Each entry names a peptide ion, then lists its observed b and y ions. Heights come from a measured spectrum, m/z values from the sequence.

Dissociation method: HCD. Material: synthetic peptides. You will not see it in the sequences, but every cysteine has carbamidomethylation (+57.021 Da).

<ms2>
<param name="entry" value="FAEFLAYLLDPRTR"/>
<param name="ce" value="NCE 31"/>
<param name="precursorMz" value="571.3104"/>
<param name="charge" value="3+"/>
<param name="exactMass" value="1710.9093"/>
<mz_values>175.119 219.113 265.164 348.155 379.219 435.761 495.224 517.293 529.320 552.812 609.354 644.347 679.345 682.888 747.409 757.432 782.928 870.516 1033.579 1104.616</mz_values>
<intensity_values>3 54 74 25 2 8 4 25 88 61 50 4 2 65 100 5 42 3 2 2</intensity_values>
<annotation>"y1" "b2" "y4^2" "b3" "y6^2" "y7^2" "b4" "y8^2" "y4" "y9^2" "y10^2" "y5" "b6" "y11^2" "y12^2" "y6" "y13^2" "y7" "y8" "y9"</annotation>
</ms2>

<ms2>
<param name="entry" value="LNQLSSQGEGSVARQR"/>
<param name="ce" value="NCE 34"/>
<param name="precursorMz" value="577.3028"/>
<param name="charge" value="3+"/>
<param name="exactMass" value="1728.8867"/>
<mz_values>175.119 228.134 303.178 356.193 387.222 451.744 480.254 544.284 587.800 631.316 687.858 751.887 773.438 808.909</mz_values>
<intensity_values>5 13 2 12 9 1 15 8 25 100 58 41 2 15</intensity_values>
<annotation>"y1" "b2" "y2" "b3" "y7^2" "y8^2" "y9^2" "y10^2" "y11^2" "y12^2" "y13^2" "y14^2" "y7" "y15^2"</annotation>
</ms2>

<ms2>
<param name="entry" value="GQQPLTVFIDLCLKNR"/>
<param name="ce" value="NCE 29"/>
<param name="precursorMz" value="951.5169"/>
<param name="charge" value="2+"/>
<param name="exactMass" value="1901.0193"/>
<mz_values>175.119 186.087 289.162 314.146 411.199 417.257 524.283 530.341 589.821 625.330 639.355 689.879 690.372 724.399 746.421 794.948 803.456 858.977 871.467 918.483 984.551 1031.567 1099.578 1178.635 1277.703 1378.751 1491.835 1588.888</mz_values>
<intensity_values>7 44 12 36 4 11 6 9 3 8 2 11 23 14 4 99 36 11 3 38 3 33 2 100 42 41 13 82</intensity_values>
<annotation>"y1" "b2" "y2" "b3" "b4" "y3" "b5" "y4" "y9^2" "b6" "y10^2" "y11^2" "y5" "b7" "y12^2" "y13^2" "y6" "y14^2" "b8" "y7" "b9" "y8" "b10" "y9" "y10" "y11" "y12" "y13"</annotation>
</ms2>

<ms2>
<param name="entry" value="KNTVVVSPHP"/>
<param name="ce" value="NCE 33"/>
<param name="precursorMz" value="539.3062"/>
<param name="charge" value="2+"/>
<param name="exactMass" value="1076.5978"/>
<mz_values>116.071 243.145 253.130 350.182 481.775 536.283 635.351 728.430 734.420 835.467</mz_values>
<intensity_values>100 20 25 50 75 30 40 35 20 40</intensity_values>
<annotation>"y1" "b2" "y2" "y3" "b9^2" "y5" "y6" "b7" "y7" "y8"</annotation>
</ms2>

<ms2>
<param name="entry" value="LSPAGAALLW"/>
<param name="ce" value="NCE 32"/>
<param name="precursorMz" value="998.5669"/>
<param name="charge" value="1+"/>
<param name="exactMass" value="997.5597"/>
<mz_values>201.123 205.097 298.176 318.181 369.213 497.272 568.309 681.393 794.477 798.451</mz_values>
<intensity_values>3 4 3 10 3 19 100 65 12 17</intensity_values>
<annotation>"b2" "y1" "b3" "y2" "b4" "b6" "b7" "b8" "b9" "y8"</annotation>
</ms2>

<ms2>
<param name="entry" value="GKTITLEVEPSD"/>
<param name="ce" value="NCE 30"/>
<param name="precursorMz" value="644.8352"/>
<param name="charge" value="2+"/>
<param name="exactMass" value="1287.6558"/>
<mz_values>134.045 186.124 221.077 287.171 318.130 400.255 447.172 501.303 614.387 743.430 842.498 971.541</mz_values>
<intensity_values>5 2 18 3 100 4 6 6 7 10 12 25</intensity_values>
<annotation>"y1" "b2" "y2" "b3" "y3" "b4" "y4" "b5" "b6" "b7" "b8" "b9"</annotation>
</ms2>

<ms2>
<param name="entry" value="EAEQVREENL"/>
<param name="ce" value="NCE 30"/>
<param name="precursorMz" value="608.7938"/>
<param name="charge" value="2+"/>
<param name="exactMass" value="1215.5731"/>
<mz_values>132.102 201.087 246.145 330.130 357.182 444.233 458.188 486.225 504.230 508.754 543.247 557.257 660.331 713.358 759.400 842.400 887.458 971.443 1016.501 1085.486</mz_values>
<intensity_values>33 49 42 13 3 5 11 5 3 2 5 7 100 14 78 14 71 40 61 21</intensity_values>
<annotation>"y1" "b2" "y2" "b3" "b6^2" "y7^2" "b4" "b8^2" "y4" "y8^2" "b9^2" "b5" "y5" "b6" "y6" "b7" "y7" "b8" "y8" "b9"</annotation>
</ms2>

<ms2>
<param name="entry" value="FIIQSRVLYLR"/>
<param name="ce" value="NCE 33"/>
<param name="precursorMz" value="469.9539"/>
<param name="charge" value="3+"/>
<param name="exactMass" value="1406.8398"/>
<mz_values>175.119 261.160 451.266 453.780 517.809 564.350 574.351 630.893 663.419</mz_values>
<intensity_values>7 4 2 4 15 2 100 22 2</intensity_values>
<annotation>"y1" "b2" "y3" "y7^2" "y8^2" "y4" "y9^2" "y10^2" "y5"</annotation>
</ms2>

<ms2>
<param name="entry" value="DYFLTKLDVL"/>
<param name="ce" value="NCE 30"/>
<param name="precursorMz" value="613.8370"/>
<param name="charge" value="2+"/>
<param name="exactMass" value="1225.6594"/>
<mz_values>132.102 231.170 279.098 426.166 459.281 539.250 587.376 640.298 688.424 768.393 801.508 881.477 948.576 996.504 1095.572</mz_values>
<intensity_values>43 13 100 44 2 7 21 9 56 3 43 8 41 48 8</intensity_values>
<annotation>"y1" "y2" "b2" "b3" "y4" "b4" "y5" "b5" "y6" "b6" "y7" "b7" "y8" "b8" "b9"</annotation>
</ms2>

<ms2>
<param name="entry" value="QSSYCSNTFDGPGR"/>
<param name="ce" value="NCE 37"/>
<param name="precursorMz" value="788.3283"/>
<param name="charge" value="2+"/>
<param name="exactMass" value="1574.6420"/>
<mz_values>175.119 216.098 303.130 329.193 386.215 466.193 501.242 648.310 749.358 863.401 950.433 1110.463 1273.527 1360.559 1447.591</mz_values>
<intensity_values>6 13 5 7 100 3 9 10 10 10 29 20 7 7 2</intensity_values>
<annotation>"y1" "b2" "b3" "y3" "y4" "b4" "y5" "y6" "y7" "y8" "y9" "y10" "y11" "y12" "y13"</annotation>
</ms2>

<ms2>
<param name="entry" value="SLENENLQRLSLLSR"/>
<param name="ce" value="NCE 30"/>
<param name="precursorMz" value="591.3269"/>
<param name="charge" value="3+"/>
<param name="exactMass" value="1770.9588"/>
<mz_values>175.119 201.123 330.166 375.235 422.772 486.801 488.319 543.343 575.351 600.365 664.886 688.435 721.907 786.429 842.971</mz_values>
<intensity_values>2 16 2 2 4 5 2 4 4 13 12 2 44 100 2</intensity_values>
<annotation>"y1" "b2" "b3" "y3" "y7^2" "y8^2" "y4" "y9^2" "y5" "y10^2" "y11^2" "y6" "y12^2" "y13^2" "y14^2"</annotation>
</ms2>